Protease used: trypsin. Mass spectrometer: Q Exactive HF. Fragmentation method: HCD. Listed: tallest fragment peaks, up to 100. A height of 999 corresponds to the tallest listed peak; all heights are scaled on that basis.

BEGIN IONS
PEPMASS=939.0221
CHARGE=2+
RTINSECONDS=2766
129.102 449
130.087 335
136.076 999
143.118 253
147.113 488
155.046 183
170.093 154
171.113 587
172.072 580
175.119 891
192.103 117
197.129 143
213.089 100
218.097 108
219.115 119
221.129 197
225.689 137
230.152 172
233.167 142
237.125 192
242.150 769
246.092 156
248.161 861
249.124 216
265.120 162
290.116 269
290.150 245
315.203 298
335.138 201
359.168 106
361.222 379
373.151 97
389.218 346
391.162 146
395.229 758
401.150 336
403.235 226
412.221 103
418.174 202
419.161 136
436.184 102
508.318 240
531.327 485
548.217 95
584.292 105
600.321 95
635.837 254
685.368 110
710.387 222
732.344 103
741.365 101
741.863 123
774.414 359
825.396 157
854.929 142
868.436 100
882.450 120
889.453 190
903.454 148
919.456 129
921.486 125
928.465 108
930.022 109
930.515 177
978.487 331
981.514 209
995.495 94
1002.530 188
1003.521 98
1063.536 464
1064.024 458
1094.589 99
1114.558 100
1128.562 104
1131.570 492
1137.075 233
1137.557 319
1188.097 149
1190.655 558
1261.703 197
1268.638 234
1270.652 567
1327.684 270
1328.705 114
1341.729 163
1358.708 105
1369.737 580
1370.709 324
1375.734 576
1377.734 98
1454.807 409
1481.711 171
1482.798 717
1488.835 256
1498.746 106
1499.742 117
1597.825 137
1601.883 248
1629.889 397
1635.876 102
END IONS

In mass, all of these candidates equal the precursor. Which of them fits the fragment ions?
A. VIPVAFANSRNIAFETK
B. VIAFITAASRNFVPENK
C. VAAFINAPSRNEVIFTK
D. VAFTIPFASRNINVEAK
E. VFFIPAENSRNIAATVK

C.

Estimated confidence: 99%
What each peak is:
| m/z | ion |
|---|---|
| 129.102 | y1-H2O |
| 130.087 | y1-NH3 |
| 143.118 | a2 |
| 147.113 | y1 |
| 171.113 | b2 |
| 230.152 | y2-H2O |
| 242.150 | b3 |
| 248.161 | y2 |
| 290.150 | int AAF |
| 361.222 | a4 |
| 389.218 | b4 |
| 395.229 | y3 |
| 403.235 | int AAFI |
| 508.318 | y4 |
| 635.837 | b12^2 |
| 685.368 | b13^2 |
| 930.022 | precursor-H2O^2 |
| 930.515 | precursor-NH3^2 |
| 1190.655 | y10 |
| 1261.703 | y11 |
| 1270.652 | b12 |
| 1341.729 | a13 |
| 1358.708 | y12-NH3 |
| 1369.737 | b13 |
| 1375.734 | y12 |
| 1454.807 | a14 |
| 1482.798 | b14 |
| 1488.835 | y13 |
| 1601.883 | a15 |
| 1629.889 | b15 |
| 1635.876 | y14 |